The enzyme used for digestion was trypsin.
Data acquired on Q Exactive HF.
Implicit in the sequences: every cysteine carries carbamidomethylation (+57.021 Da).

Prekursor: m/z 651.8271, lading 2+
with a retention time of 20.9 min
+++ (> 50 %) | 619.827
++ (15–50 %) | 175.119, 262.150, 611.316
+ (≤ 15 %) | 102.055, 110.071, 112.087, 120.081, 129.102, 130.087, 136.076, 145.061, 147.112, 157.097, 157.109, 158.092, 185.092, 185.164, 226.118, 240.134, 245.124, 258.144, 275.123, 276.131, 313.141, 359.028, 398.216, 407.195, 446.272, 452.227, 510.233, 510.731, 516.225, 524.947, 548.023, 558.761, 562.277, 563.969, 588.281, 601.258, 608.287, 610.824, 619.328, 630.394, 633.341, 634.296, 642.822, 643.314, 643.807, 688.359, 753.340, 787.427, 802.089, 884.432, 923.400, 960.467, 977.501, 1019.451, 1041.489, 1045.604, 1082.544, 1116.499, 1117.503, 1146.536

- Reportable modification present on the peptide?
  Yes. On the peptide: oxidation on M3.

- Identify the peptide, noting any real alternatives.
  RPM(ox)DVPTVESR 99%

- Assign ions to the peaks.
    175.119 y1
  262.150 y2
  688.359 y6
  787.427 y7
  1146.536 y10
  516.225 b4
  407.195 b7^2
  1041.489 b9
  157.109 y1-H2O
  158.092 y1-NH3
  245.124 y2-NH3
  884.432 y8-H2O
  1082.544 y10-CH4SO
  977.501 b9-CH4SO
  619.827 precursor-CH4SO^2
  642.822 precursor-H2O^2
  643.314 precursor-NH3^2
  102.055 Imm-E
  112.087 Imm-R-NH3

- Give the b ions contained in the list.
  b4, b7 and b9.

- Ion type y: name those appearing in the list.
  y1, y2, y6, y7 and y10.